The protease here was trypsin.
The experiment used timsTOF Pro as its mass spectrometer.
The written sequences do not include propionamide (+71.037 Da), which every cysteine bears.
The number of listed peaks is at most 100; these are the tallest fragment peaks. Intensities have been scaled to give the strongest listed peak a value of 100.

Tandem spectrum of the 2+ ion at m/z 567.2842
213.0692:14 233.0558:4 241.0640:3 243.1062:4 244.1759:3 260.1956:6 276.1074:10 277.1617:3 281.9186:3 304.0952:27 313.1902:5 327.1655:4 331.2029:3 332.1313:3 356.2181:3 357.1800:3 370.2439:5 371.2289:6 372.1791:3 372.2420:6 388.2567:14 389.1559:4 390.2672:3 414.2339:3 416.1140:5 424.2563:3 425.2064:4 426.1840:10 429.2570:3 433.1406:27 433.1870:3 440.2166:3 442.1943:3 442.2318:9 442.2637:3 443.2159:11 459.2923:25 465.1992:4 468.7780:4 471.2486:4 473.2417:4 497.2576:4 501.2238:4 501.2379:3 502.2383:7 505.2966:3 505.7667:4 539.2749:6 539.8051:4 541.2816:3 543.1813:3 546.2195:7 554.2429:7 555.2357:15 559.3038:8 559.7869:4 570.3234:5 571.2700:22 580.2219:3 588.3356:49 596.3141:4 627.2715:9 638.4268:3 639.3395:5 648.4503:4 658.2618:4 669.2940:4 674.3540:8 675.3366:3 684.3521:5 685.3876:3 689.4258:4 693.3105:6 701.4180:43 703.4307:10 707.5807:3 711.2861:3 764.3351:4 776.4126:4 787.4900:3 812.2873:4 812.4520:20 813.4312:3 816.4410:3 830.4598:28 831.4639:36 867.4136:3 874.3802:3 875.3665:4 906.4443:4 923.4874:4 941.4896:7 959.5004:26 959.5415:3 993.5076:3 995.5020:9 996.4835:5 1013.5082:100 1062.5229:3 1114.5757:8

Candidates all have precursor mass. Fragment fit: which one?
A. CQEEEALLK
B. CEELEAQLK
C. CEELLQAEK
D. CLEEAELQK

B, which is CEELEAQLK. Ion types: b and y; matched: 2 for A, 10 for B, 7 for C and 4 for D.

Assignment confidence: very strong
Ion assignments: 260.1956: y2+ +LK, 388.2567: y3+ +Q, 459.2923: y4+ +A, 588.3356: y5+ +E, 701.4180: y6+ +L, 830.4598: y7+ +E, 959.5004: y8+ +E, 304.0952: b2+ +CE, 433.1406: b3+ +E, 546.2195: b4+ +L, 370.2439: y3-H2O+, 371.2289: y3-NH3+, 442.2637: y4-NH3+, 570.3234: y5-H2O+, 812.4520: y7-H2O+, 813.4312: y7-NH3+, 941.4896: y8-H2O+, 471.2486: y8-H2O++, 442.2318: int(LEAQ), 443.2159: int(ELEA)